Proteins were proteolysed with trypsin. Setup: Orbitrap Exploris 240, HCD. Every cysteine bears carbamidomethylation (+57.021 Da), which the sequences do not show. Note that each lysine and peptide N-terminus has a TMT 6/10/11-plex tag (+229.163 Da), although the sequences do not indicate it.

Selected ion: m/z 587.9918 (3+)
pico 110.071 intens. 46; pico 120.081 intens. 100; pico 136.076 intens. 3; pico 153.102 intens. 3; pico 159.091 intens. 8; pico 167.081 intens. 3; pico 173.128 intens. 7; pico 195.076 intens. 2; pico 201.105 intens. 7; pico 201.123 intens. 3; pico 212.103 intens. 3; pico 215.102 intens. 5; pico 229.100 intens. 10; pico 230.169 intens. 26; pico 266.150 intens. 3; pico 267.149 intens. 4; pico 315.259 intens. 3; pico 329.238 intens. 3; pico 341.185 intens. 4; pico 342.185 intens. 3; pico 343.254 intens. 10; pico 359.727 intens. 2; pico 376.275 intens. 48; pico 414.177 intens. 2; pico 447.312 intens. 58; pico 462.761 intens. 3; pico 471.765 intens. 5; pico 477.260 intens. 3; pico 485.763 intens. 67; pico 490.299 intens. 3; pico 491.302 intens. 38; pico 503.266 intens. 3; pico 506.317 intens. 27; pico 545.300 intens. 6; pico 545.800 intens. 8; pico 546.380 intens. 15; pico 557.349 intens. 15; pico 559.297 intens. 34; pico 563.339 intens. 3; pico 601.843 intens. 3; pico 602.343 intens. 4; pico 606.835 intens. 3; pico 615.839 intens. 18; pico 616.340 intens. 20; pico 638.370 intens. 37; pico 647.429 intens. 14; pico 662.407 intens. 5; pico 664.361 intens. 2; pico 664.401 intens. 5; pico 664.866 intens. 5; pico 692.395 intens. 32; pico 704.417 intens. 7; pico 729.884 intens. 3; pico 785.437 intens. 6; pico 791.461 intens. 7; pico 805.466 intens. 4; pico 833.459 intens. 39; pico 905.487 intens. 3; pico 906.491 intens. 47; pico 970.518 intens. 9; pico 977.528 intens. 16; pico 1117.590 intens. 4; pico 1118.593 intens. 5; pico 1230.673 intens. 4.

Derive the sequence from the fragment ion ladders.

Precursor: m/z 587.9918; charge: 3+; neutral mass: 1760.954 Da.

y series | from C-terminus | start H2O + H+ (19.018):
y1 376.275: +357.257 = K(+229.16)
y2 491.302: +115.027 = D
y3 638.370: +147.068 = F
y4 785.437: +147.067 = F
Remainder from the last y ion to MH+: 976.52 = an unassigned stretch

From the N-terminus, the b series, with one proton (1.007) as its origin:
b1 343.254: +342.247 = L/I with the terminal +229.16
b2 506.317: +163.063 = Y
b3 692.395: +186.078 = W
b4 791.461: +99.066 = V
b5 906.491: +115.030 = D
b6 977.528: +71.037 = A

Peptide match LYWVDAFFDK; calc. mass 1760.954 Da. Caveat: nothing in these steps tells L from I.

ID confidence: near certain, 99%
Labelled peaks:
F immonium	120.081
y1+	376.275
b5+	906.491
y2+	491.302
y3+	638.370
b3+	692.395
b2+	506.317
whole tag	230.169
b6+	977.528
b1+	343.254
W immonium	159.091
b4+	791.461
y4+	785.437
int(VD)	215.102
a3+	664.401
Y immonium	136.076
a1+	315.259
Likely also present: VLDFEHFLPMLQTVAK, 4+, precursor 587.34. Ions: y2+ 447.312, y3+ 546.380, b3+ 557.349, y4+ 647.429, b4+ 704.417, b5+ 833.459, b6+ 970.518, b7+ 1117.590, b8+ 1230.673